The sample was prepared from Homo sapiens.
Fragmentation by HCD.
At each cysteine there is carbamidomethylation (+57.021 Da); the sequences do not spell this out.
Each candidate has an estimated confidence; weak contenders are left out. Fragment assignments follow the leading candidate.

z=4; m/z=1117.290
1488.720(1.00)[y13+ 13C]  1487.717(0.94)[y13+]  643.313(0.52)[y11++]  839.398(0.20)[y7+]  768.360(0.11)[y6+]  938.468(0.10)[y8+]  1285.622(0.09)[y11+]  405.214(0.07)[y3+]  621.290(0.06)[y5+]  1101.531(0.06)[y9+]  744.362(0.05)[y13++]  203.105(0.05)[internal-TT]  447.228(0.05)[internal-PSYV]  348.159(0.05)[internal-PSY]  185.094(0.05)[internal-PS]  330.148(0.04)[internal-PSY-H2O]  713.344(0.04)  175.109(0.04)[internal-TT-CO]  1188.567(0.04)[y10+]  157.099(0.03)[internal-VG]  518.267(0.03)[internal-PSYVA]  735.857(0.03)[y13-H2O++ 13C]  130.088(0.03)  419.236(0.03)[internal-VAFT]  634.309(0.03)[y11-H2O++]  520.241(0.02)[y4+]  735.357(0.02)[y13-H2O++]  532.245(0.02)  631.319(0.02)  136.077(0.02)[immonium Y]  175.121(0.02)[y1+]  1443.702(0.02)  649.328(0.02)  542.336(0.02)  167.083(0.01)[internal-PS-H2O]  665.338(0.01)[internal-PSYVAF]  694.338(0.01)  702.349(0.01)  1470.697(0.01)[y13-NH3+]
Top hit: DLGTTYSCVGVFQQGRVEILANDQGNRTTPSYVAFTDTER [90%]
Elemental formula: C191H297N55O67S
Calculated monoisotopic mass: 4465.1245 Da
Matched intensity: 95%
Neutral mass: 4465.131 Da
Order taken from the database: D1-R27, T38-E39